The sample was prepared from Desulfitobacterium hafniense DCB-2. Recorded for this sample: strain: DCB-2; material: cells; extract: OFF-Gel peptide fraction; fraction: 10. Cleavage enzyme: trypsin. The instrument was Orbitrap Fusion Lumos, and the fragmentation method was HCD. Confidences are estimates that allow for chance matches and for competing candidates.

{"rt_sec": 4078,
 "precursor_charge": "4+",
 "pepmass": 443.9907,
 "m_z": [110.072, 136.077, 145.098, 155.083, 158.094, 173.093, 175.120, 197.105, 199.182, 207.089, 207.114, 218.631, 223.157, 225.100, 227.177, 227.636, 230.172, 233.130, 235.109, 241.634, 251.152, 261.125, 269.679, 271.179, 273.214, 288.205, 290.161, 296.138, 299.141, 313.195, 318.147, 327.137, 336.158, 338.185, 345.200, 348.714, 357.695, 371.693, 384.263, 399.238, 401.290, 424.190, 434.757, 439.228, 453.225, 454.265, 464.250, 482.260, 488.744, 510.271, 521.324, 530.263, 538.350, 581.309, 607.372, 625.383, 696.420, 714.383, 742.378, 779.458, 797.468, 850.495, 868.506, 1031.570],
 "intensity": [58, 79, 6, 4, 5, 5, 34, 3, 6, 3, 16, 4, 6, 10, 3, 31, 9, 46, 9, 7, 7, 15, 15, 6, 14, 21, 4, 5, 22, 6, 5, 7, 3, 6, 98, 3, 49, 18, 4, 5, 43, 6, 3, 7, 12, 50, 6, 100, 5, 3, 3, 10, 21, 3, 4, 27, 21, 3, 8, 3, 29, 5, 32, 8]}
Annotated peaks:
| m/z | ion |
|---|---|
| 175.120 | y1+ |
| 288.205 | y2+ |
| 401.290 | y3+ |
| 538.350 | y4+ |
| 269.679 | y4++ |
| 625.383 | y5+ |
| 313.195 | y5++ |
| 696.420 | y6+ |
| 348.714 | y6++ |
| 797.468 | y7+ |
| 399.238 | y7++ |
| 868.506 | y8+ |
| 434.757 | y8++ |
| 1031.570 | y9+ |
| 345.200 | b1+ |
| 482.260 | b2+ |
| 241.634 | b2++ |
| 290.161 | b3++ |
| 742.378 | b4+ |
| 371.693 | b4++ |
| 453.225 | b5++ |
| 488.744 | b6++ |
| 158.094 | y1-NH3+ |
| 271.179 | y2-NH3+ |
| 384.263 | y3-NH3+ |
| 521.324 | y4-NH3+ |
| 607.372 | y5-H2O+ |
| 779.458 | y7-H2O+ |
| 850.495 | y8-H2O+ |
| 464.250 | b2-H2O+ |
| 530.263 | b7-H2O++ |
| 454.265 | a2+ |
| 714.383 | a4+ |
| 145.098 | int AT-CO |
| 155.083 | int AT-H2O |
| 173.093 | int AT |
| 197.105 | int SH-CO |
| 199.182 | int LL-CO |
| 207.089 | int SH-H2O |
| 207.114 | int YA-CO |
| 223.157 | int HL-CO |
| 225.100 | int SH |
| 227.177 | int LL |
| 233.130 | int PY-CO |
| 235.109 | int YA |
| 251.152 | int HL |
| 261.125 | int PY |
| 296.138 | int ASH |
| 299.141 | int YY-CO |
| 318.147 | int YAT-H2O |
| 327.137 | int YY |
| 336.158 | int YAT |
| 338.185 | int SHL |
| 424.190 | int PYY |
| 110.072 | immonium H |
| 136.077 | immonium Y |
| 230.172 | whole tag |
Suggested sequence: [TMT6plex]-DHPYYATASHLLR, 99%
Modifications: a TMT 6/10/11-plex tag on the N-terminus
Formula: C78[13C]4H122N21[15N]O22
Calculated monoisotopic mass: 1771.9209 Da
Bond coverage: 12 of 12
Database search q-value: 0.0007
Protein match: Phosphoribulokinase/uridine kinase (Dhaf_3054, B8G016)
Position in protein: 422-434
Observed mass: 1771.934 Da
Order not fixed by the main ion series: none